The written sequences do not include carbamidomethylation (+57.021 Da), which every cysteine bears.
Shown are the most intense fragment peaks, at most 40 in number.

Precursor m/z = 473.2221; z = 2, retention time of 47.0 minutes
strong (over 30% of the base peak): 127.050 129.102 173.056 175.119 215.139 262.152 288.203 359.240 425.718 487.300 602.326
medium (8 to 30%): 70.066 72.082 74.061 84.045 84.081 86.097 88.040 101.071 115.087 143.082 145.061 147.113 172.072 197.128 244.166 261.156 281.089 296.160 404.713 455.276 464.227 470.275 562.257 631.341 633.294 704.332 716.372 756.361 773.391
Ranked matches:
#1 GDGNDQAIR [confident, 99%]
Modified residues: none | Calculated mass: 944.4312 Da | Precursor error: -1.6 ppm | Backbone bonds with an ion: 7 of 8 | Observed mass: 944.430 Da | Order not fixed by the main ion series: G1-D2
Ions assigned: 84.05 (immonium Q-NH3) | 86.10 (immonium L/I) | 88.04 (immonium D) | 101.07 (immonium Q) | 145.06 (a2) | 172.07 (GN internal) | 173.06 (b2) | 175.12 (y1) | 288.20 (y2) | 359.24 (y3) | 470.28 (y4-NH3) | 487.30 (y4) | 602.33 (y5) | 716.37 (y6) | 756.36 (y7-NH3) | 773.39 (y7)

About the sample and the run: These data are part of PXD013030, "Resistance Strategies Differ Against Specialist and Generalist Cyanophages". Recorded for this sample: organism: Synechococcus; treatment: cyanophage infection. Digestion: trypsin. Instrument used: Q Exactive. Fragmentation used: HCD.